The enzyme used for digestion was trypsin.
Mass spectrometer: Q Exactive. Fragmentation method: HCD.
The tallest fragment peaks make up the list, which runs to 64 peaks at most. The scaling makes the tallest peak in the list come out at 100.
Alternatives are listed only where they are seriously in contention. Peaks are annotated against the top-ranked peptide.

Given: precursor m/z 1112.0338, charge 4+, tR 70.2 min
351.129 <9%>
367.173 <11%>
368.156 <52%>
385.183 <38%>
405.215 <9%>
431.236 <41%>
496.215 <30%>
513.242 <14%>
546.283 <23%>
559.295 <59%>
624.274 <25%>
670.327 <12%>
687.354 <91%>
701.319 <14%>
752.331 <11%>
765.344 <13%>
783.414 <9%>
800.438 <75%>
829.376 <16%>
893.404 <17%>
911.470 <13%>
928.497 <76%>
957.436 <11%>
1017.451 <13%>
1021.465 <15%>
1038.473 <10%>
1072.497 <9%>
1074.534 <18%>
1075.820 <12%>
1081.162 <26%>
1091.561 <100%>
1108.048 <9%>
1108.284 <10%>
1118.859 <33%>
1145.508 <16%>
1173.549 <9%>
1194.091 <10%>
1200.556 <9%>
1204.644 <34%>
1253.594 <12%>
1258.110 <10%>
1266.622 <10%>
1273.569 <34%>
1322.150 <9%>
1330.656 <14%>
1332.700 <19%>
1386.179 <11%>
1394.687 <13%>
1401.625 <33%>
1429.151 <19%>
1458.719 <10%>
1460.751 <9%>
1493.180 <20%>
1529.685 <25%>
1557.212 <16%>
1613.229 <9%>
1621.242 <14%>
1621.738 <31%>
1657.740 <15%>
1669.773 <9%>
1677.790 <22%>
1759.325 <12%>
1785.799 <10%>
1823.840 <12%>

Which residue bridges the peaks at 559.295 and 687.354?
Delta = 128.059; match: glutamine (Q) (residue mass 128.059).

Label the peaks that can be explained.
431.236: y_3 +QQR; 559.295: y_4 +Q; 687.354: y_5 +Q; 800.438: y_6 +L; 928.497: y_7 +Q; 1091.561: y_8 +Y; 546.283: y_8 2+; 1204.644: y_9 +L; 1332.700: y_10 +Q; 1460.751: y_11 +Q; 1074.534: y_16 2+; 1266.622: y_19 2+ +QQQ; 1330.656: y_20 2+ +Q; 1394.687: y_21 2+ +Q; 1458.719: y_22 2+ +Q; 368.156: b_3 +(pyro)-QQQ; 496.215: b_4 +Q; 624.274: b_5 +Q; 752.331: b_6 +Q; 1017.451: b_8 +QH; 1145.508: b_9 +Q; 1273.569: b_10 +Q; 1401.625: b_11 +Q; 701.319: b_11 2+; 1529.685: b_12 +Q; 765.344: b_12 2+; 1657.740: b_13 +Q; 829.376: b_13 2+; 1785.799: b_14 +Q; 893.404: b_14 2+; 957.436: b_15 2+ +Q; 1021.465: b_16 2+ +Q; 1429.151: b_22 2+; 1493.180: b_23 2+ +Q; 1557.212: b_24 2+ +Q; 1038.473: b_24 3+; 1621.242: b_25 2+ +Q; 1081.162: b_25 3+; 1677.790: b_26 2+ +L; 1118.859: b_26 3+; 1759.325: b_27 2+ +Y; 1253.594: b_29 3+ +QL; 670.327: y_5-NH3; 783.414: y_6-NH3; 911.470: y_7-NH3; 1194.091: y_18-NH3 2+; 1258.110: y_19-NH3 2+; 1322.150: y_20-NH3 2+; 1386.179: y_21-NH3 2+; 351.129: b_3-NH3; 385.183: int QQQ; 405.215: int QLY; 513.242: int QQQQ; 1621.738: b_25 2+ isotope

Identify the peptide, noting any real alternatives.
(pyro)-QQQQQQQHQQQQQQQQQQFHFQQQQLYQLQQQQR
Assignment confidence: high

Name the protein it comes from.
BZIP domain-containing protein (At1g06070, A0A178WMD0), residues 352 to 385 (shared; other genes: 2).

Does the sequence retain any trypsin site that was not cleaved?
No, none.

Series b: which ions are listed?
b3, b4, b5, b6, b8, b9, b10, b11, b12, b13, b14, b15, b16, b22, b23, b24, b25, b26, b27 and b29.